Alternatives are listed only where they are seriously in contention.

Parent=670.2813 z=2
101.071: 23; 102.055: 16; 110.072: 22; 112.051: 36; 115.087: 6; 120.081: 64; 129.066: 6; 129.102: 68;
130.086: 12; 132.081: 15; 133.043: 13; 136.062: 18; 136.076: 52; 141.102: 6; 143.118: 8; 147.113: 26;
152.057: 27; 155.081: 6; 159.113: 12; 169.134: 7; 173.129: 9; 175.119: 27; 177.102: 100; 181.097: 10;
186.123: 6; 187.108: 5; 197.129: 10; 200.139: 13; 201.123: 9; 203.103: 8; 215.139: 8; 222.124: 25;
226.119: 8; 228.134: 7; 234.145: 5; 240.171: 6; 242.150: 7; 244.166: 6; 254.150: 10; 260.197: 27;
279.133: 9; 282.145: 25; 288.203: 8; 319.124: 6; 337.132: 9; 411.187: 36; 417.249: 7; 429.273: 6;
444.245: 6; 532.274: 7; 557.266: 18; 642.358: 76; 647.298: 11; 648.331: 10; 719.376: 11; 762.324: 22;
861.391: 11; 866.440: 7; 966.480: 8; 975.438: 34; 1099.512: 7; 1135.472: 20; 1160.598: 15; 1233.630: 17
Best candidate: (+57.02)-FC(+57.02)NVDDDELR
Probability correct: 85%
PTMs: carbamidomethylation on the N-terminus and carbamidomethylation on C2 | Mass error: -2.2 ppm | Intensity explained: 31% | Backbone bonds with an ion: 9 of 9 | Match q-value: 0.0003 | Protein: Cullin-associated NEDD8-dissociated protein 1 (Cand1, Q6ZQ38) | Stretches of unproven order: none
Peak annotations:
175.119 y1 +R
288.203 y2 +L
417.249 y3 +E
532.274 y4 +D
647.298 y5 +D
762.324 y6 +D
861.391 y7 +V
975.438 y8 +N
1135.472 y9 +C(+57.02)
177.102 a1
337.132 a2
102.055 imm(E)
120.081 imm(F)
133.043 imm(C(cam))

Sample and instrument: The sample was sourced from Mus musculus. The sample: strain: NOD; material: pancreatic islets. Proteolytic enzyme: trypsin. Acquired on timsTOF. The software merged each recognised isotope cluster into one peak at charge 1.